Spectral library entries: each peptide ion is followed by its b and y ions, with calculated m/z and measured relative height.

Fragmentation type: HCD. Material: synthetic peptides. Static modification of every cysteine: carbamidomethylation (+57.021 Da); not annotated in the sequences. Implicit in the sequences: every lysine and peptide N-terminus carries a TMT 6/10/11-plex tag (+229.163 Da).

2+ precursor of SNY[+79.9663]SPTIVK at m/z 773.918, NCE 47
317.202/56% "b(1)",
376.276/100% "y(1)",
431.245/64% "b(2)",
475.344/53% "y(2)",
588.428/15% "y(3)",
674.275/22% "b(3)",
689.476/4% "y(4)",
761.307/18% "b(4)",
786.529/15% "y(5)",
873.561/4% "y(6)",
959.407/4% "b(6)"

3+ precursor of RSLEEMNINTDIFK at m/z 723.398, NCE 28
318.718/1% "y(3)++",
358.219/8% "b(4)++",
376.276/41% "y(1)",
386.271/2% "b(1)",
422.740/13% "b(5)++",
426.755/2% "y(5)++",
473.303/4% "b(2)",
483.777/1% "y(6)++",
488.260/10% "b(6)++",
523.344/74% "y(2)",
540.319/1% "y(7)++",
545.282/75% "b(7)++",
586.387/1% "b(3)",
601.824/43% "b(8)++",
636.428/40% "y(3)",
658.845/63% "b(9)++",
709.369/32% "b(10)++",
715.430/4% "b(4)",
751.455/36% "y(4)",
766.882/100% "b(11)++",
823.424/22% "b(12)++",
844.473/4% "b(5)",
852.503/22% "y(5)",
896.959/5% "b(13)++",
966.546/24% "y(6)",
975.513/3% "b(6)",
1079.630/2% "y(7)",
1089.556/10% "b(7)",
1202.640/4% "b(8)",
1316.683/2% "b(9)"

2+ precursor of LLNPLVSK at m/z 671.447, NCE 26
343.254/49% "b(1)",
376.276/12% "y(1)",
386.760/1% "y(5)++",
443.782/1% "y(6)++",
456.338/57% "b(2)",
463.308/38% "y(2)",
562.376/14% "y(3)",
570.381/100% "b(3)",
667.434/4% "b(4)",
675.460/5% "y(4)",
772.513/83% "y(5)",
780.518/11% "b(5)",
879.586/22% "b(6)",
886.556/38% "y(6)",
966.619/5% "b(7)",
999.640/30% "y(7)"

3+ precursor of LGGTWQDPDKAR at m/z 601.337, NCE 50
175.119/100% "y(1)",
246.156/17% "y(2)",
302.211/50% "y(3)++",
343.254/40% "b(1)",
359.724/5% "y(4)++",
400.276/32% "b(2)",
408.250/48% "y(5)++",
457.297/55% "b(3)",
558.345/50% "b(4)",
603.414/18% "y(3)",
718.441/4% "y(4)",
744.424/7% "b(5)",
815.494/28% "y(5)",
872.483/4% "b(6)",
987.510/6% "b(7)"

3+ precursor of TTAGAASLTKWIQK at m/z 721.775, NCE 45
331.218/43% "b(1)",
376.276/100% "y(1)",
432.266/37% "b(2)",
503.303/26% "b(3)",
504.334/61% "y(2)",
560.324/41% "b(4)",
580.881/3% "y(5)++",
617.418/40% "y(3)",
631.361/51% "b(5)",
680.914/18% "b(10)++",
687.947/3% "y(7)++",
702.398/42% "b(6)",
731.463/4% "y(8)++",
773.953/6% "b(11)++",
789.430/48% "b(7)",
802.500/3% "y(10)++",
803.498/30% "y(4)",
831.011/3% "y(11)++",
902.514/17% "b(8)",
1003.562/23% "b(9)",
1261.803/2% "y(6)"

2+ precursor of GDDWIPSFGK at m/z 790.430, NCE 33
287.192/3% "b(1)",
376.276/9% "y(1)",
402.219/20% "b(2)",
433.297/15% "y(2)",
517.246/85% "b(3)",
580.366/8% "y(3)",
667.398/5% "y(4)",
703.325/39% "b(4)",
764.450/100% "y(5)",
816.409/43% "b(5)",
877.534/7% "y(6)",
1000.494/1% "b(7)",
1063.614/11% "y(7)",
1147.562/1% "b(8)",
1178.641/2% "y(8)"

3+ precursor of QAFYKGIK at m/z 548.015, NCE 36
120.081/5% "imm(F)",
358.229/51% "b(1)",
376.276/55% "y(1)",
429.266/30% "b(2)",
452.323/12% "y(4)++",
489.360/12% "y(2)",
533.855/22% "y(5)++",
546.381/40% "y(3)",
548.831/17% "b(5)++",
576.334/21% "b(3)",
577.342/22% "b(6)++",
607.389/36% "y(6)++",
633.884/20% "b(7)++",
642.908/100% "y(7)++",
739.398/13% "b(4)",
903.639/5% "y(4)",
1066.703/6% "y(5)",
1213.771/2% "y(6)",
1284.808/3% "y(7)"

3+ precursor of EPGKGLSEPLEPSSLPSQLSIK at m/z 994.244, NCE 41
359.213/86% "b(1)",
376.276/100% "y(1)",
435.776/7% "b(4)++",
456.266/4% "b(2)",
464.287/12% "b(5)++",
489.360/41% "y(2)",
501.313/2% "y(7)++",
520.829/21% "b(6)++",
564.345/32% "b(7)++",
576.392/85% "y(3)",
628.866/81% "b(8)++",
677.393/56% "b(9)++",
689.476/39% "y(4)",
733.935/35% "b(10)++",
798.456/46% "b(11)++",
817.534/11% "y(5)",
846.982/4% "b(12)++",
870.545/26% "b(4)",
890.498/3% "b(13)++",
904.567/16% "y(6)",
927.566/10% "b(5)",
934.014/1% "b(14)++",
1001.619/63% "y(7)",
1040.651/8% "b(6)",
1082.599/2% "b(17)++",
1114.703/4% "y(8)",
1127.682/7% "b(7)",
1201.735/3% "y(9)",
1256.725/15% "b(8)",
1288.767/2% "y(10)",
1311.760/1% "y(21)++",
1353.778/2% "b(9)",
1385.820/7% "y(11)",
1466.862/3% "b(10)",
1595.905/4% "b(11)"

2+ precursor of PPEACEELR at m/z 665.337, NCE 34
175.119/40% "y(1)",
288.203/100% "y(2)",
417.246/21% "y(3)",
553.318/24% "b(3)",
624.355/21% "b(4)",
777.356/26% "y(6)",
784.386/16% "b(5)",
913.429/33% "b(6)",
1003.451/67% "y(8)",
1042.471/100% "b(7)",
1155.555/22% "b(8)"

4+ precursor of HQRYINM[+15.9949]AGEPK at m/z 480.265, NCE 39
237.168/41% "y(2)++",
309.850/2% "b(5)+++",
326.198/4% "b(3)++",
347.865/23% "b(6)+++",
367.229/3% "b(1)",
376.276/39% "y(1)",
396.876/15% "b(7)+++",
407.730/3% "b(4)++",
464.272/11% "b(5)++",
473.328/96% "y(2)",
521.293/100% "b(6)++",
594.811/31% "b(7)++",
602.371/2% "y(3)",
630.329/8% "b(8)++",
658.840/13% "b(9)++",
723.362/3% "b(10)++"